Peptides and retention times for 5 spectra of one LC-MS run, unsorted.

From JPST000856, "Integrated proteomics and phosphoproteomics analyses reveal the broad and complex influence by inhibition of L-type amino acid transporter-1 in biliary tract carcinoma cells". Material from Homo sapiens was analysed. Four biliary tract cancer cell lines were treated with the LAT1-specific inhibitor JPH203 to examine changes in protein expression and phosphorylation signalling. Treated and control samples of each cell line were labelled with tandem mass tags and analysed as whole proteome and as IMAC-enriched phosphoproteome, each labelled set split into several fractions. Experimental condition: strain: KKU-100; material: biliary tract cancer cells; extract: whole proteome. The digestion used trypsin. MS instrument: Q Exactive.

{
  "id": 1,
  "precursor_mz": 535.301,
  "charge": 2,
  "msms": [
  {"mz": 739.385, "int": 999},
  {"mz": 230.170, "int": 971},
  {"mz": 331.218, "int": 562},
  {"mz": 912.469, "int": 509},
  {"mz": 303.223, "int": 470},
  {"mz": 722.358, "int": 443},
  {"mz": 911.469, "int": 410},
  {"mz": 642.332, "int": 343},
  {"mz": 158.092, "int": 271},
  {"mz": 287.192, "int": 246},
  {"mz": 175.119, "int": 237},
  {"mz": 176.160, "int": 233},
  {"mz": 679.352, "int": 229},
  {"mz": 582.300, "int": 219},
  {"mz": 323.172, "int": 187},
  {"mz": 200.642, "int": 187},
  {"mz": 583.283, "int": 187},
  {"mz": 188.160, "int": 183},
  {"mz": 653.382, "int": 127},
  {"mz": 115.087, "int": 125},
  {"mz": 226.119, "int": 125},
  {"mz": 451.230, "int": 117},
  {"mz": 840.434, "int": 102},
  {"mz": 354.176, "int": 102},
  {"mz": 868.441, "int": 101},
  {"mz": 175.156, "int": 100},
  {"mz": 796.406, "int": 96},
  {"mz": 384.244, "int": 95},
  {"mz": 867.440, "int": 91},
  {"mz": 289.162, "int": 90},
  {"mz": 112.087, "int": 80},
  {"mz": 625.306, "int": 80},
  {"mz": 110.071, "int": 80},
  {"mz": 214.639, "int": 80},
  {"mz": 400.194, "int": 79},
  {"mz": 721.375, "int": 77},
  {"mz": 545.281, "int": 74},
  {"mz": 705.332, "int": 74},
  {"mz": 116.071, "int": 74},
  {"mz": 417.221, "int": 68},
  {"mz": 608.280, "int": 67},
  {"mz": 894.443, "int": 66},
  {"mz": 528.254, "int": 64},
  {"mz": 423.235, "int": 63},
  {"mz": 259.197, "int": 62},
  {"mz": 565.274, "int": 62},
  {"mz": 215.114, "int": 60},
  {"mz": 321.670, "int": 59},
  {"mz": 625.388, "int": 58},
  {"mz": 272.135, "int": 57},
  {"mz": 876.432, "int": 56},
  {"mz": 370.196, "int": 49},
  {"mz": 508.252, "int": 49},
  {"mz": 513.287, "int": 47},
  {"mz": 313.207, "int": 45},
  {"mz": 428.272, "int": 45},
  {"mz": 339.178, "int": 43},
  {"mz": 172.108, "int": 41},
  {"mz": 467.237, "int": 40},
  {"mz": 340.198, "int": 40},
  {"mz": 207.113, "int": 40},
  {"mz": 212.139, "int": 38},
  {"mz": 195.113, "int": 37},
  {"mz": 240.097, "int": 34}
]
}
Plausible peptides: {"[TMT6plex]-TPPQQGGR": "99%"}
Assignments: immonium R-NH3 112.087, y1-NH3 158.092, y1 175.119, int. PP 195.113, y2-NH3 215.114, int. PQ 226.119, tag ion 230.170, y3-NH3 272.135, y3 289.162, a1 303.223, y6^2+ 321.670, int. PPQ 323.172, b1 331.218, int. PQQ 354.176, y7^2+ 370.196, y4-NH3 400.194, y4 417.221, b2 428.272, int. PPQQ 451.230, int. PPQQG 508.252, y5-NH3 528.254, y5 545.281, int. PPQQGG 565.274, y6-NH3 625.306, a4 625.388, y6 642.332, b4 653.382, y7-NH3 722.358, y7 739.385
tR = 31.1 min

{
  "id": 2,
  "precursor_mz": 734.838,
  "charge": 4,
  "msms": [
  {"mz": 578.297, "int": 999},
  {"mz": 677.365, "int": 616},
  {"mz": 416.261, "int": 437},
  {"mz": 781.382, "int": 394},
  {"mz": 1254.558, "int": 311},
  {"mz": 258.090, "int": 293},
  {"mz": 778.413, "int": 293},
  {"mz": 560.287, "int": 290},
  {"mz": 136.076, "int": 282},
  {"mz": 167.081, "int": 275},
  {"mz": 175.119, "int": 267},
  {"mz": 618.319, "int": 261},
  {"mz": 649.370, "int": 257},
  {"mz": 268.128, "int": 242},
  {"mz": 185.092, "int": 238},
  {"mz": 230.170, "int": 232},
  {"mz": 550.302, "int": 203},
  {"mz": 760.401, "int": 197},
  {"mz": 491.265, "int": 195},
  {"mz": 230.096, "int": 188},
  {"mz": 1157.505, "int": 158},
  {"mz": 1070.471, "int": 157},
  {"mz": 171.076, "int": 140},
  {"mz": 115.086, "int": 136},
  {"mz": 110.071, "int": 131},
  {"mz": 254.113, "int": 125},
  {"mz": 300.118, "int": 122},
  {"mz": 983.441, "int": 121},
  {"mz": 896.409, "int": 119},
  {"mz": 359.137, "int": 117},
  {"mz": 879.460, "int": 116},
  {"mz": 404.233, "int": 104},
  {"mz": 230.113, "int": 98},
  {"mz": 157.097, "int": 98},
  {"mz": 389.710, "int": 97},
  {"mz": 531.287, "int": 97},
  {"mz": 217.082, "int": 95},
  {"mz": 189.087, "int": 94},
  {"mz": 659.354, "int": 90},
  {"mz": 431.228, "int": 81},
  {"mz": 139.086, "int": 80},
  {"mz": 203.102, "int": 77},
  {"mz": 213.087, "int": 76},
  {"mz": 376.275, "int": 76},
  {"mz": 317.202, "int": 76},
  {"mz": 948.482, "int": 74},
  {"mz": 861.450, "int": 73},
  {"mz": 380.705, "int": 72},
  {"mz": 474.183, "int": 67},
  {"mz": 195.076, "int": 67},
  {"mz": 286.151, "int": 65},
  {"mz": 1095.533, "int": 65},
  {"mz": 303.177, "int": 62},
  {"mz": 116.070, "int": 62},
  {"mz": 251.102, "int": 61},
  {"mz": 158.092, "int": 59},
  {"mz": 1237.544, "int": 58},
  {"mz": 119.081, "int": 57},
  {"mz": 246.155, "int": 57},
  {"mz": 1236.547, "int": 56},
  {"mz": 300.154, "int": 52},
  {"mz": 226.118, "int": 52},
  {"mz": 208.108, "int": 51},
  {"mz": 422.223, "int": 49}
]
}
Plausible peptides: {"[TMT6plex]-SSSSVTTSETQPC[Carbamidomethyl]TPSSSDYSDLQR": "99%"}
Assignments: immonium Y 136.076, int. PS-CO 157.097, y1-NH3 158.092, int. PS-H2O 167.081, int. TS-H2O 171.076, y1 175.119, int. PS 185.092, int. TS 189.087, int. TT 203.102, int. SE 217.082, int. QP 226.118, int. PC[Carbamidomethyl]-CO 230.096, int. TQ 230.113, tag ion 230.170, int. YS 251.102, int. PC[Carbamidomethyl] 258.090, y2-NH3 286.151, y2 303.177, b1 317.202, int. PC[Carbamidomethyl]T 359.137, b2 404.233, y3 416.261, int. PSSSD 474.183, b3 491.265, y4 531.287, a4 550.302, b4-H2O 560.287, b4 578.297, y5 618.319, a5 649.370, b5-H2O 659.354, b5 677.365, b6-H2O 760.401, b6 778.413, y6 781.382, b7-H2O 861.450, b7 879.460, y7 896.409, b8-H2O 948.482, y8 983.441, y9 1070.471, b9 1095.533, y10 1157.505, y11-H2O 1236.547, y11-H2O iso1 1237.544, y11 1254.558
tR = 72.4 min

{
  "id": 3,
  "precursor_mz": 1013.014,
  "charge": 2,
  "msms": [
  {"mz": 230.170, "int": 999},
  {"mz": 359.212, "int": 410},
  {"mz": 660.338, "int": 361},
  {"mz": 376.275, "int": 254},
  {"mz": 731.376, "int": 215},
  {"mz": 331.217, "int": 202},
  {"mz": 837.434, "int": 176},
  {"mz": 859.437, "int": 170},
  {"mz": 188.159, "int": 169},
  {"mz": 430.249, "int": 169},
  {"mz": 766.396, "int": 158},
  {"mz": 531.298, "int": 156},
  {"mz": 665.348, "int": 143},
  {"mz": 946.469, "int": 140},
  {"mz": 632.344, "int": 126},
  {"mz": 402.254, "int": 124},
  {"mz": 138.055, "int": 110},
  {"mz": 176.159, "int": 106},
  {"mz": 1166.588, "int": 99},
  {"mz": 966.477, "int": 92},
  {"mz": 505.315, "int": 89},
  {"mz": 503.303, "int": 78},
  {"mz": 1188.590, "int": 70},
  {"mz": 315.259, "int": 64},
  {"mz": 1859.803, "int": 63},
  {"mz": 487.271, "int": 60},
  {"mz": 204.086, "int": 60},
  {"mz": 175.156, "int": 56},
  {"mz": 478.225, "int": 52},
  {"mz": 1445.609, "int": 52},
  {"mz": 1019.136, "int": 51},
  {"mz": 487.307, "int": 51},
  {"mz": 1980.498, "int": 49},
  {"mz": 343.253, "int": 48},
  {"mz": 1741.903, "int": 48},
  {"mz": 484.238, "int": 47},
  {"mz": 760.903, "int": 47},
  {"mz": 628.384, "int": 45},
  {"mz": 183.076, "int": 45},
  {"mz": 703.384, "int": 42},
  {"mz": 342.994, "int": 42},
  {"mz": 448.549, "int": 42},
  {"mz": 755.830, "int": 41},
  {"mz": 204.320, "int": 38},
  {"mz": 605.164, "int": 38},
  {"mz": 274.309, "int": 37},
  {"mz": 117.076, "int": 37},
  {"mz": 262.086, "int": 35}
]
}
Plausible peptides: {"[TMT6plex]-EATEAQSLEATC[Carbamidomethyl]EK[TMT6plex]": "99%"}
Assignments: tag ion 230.170, int. TC[Carbamidomethyl] 262.086, a1 331.217, b1 359.212, y1 376.275, a2 402.254, b2 430.249, y2-H2O 487.307, a3 503.303, y2 505.315, b3 531.298, a4 632.344, b4 660.338, y3 665.348, a5 703.384, b5 731.376, y4 766.396, y5 837.434, b6 859.437, b7 946.469, y6 966.477, y8 1166.588, b9 1188.590
tR = 73.2 min

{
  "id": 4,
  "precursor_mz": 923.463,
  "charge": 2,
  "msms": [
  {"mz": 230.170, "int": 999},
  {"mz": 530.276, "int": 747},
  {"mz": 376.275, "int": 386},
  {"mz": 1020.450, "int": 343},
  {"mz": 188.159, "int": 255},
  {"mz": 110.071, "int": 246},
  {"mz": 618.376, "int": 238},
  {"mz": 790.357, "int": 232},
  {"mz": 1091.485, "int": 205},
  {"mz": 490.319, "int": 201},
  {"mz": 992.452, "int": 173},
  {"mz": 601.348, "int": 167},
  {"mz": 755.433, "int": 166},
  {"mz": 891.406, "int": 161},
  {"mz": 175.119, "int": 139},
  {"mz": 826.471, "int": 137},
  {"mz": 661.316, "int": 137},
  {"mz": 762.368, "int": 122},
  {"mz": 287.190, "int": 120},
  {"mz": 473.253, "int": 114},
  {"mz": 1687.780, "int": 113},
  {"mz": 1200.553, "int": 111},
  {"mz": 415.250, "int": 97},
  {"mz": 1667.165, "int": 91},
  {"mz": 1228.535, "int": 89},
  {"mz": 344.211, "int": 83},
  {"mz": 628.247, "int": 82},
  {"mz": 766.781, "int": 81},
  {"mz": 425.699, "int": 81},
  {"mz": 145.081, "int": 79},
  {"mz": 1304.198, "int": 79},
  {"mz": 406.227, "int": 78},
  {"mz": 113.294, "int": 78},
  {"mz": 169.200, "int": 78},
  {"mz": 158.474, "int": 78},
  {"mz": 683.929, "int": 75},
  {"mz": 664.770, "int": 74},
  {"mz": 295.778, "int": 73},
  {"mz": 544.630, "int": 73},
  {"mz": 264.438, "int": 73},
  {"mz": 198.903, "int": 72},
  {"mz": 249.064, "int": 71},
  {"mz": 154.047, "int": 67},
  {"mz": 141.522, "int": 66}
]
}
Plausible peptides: {"[TMT6plex]-GQDMETEAHQNK[TMT6plex]": "99%"}
Assignments: immonium H 110.071, tag ion 230.170, b1 287.190, y1 376.275, b2 415.250, y2 490.319, b3 530.276, y3-NH3 601.348, y3 618.376, b4 661.316, y4 755.433, a5 762.368, b5 790.357, y5 826.471, b6 891.406, a7 992.452, b7 1020.450, b8 1091.485, a9 1200.553, b9 1228.535
tR = 47.8 min

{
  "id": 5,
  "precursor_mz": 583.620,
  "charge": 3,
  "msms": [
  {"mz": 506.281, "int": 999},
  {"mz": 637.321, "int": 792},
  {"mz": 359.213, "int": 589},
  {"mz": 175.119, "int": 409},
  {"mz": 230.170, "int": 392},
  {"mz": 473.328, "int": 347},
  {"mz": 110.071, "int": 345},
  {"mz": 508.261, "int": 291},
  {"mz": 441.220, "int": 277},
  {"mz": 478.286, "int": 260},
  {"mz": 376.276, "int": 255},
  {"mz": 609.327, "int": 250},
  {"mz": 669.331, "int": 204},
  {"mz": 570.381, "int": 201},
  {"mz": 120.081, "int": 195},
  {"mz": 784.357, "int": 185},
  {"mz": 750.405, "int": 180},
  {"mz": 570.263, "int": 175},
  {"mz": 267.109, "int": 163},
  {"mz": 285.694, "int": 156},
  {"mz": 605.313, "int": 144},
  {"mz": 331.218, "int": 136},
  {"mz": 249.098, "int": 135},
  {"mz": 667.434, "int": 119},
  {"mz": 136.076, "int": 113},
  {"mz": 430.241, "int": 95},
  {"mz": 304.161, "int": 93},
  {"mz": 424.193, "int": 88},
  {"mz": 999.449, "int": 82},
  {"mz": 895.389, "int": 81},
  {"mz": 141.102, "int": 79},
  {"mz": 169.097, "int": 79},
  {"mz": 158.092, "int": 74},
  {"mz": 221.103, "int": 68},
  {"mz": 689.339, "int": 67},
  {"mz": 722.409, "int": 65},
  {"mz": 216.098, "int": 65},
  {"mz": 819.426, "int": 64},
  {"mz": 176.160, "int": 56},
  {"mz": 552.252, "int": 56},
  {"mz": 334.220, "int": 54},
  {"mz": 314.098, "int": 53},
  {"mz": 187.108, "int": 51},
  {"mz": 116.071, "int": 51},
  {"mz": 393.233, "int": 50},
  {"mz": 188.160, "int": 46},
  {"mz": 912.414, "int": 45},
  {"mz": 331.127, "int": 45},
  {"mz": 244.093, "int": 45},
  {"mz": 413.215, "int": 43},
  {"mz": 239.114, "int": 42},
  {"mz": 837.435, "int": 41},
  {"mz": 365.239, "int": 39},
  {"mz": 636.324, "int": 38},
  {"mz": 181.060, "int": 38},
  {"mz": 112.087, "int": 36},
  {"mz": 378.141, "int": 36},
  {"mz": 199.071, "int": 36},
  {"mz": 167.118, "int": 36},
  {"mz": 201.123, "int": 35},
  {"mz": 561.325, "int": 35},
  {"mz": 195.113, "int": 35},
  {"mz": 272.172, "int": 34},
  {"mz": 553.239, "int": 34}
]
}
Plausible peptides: {"[TMT6plex]-EFMLSQDVEHER": "99%"}
Assignments: immonium H 110.071, immonium R-NH3 112.087, immonium F 120.081, y1-NH3 158.092, y1 175.119, int. LS 201.123, int. SQ 216.098, tag ion 230.170, int. EH-CO 239.114, int. QD 244.093, int. EH-H2O 249.098, int. EH 267.109, y2 304.161, int. SQD 331.127, a1 331.218, b1 359.213, y3-NH3 424.193, y3 441.220, a2 478.286, b2 506.281, y4-H2O 552.252, y4-NH3 553.239, y4 570.263, a3 609.327, b3 637.321, y5 669.331, a4 722.409, b4 750.405, y6 784.357, b5-H2O 819.426, b5 837.435, y7-NH3 895.389, y7 912.414, y8 999.449
tR = 82.1 min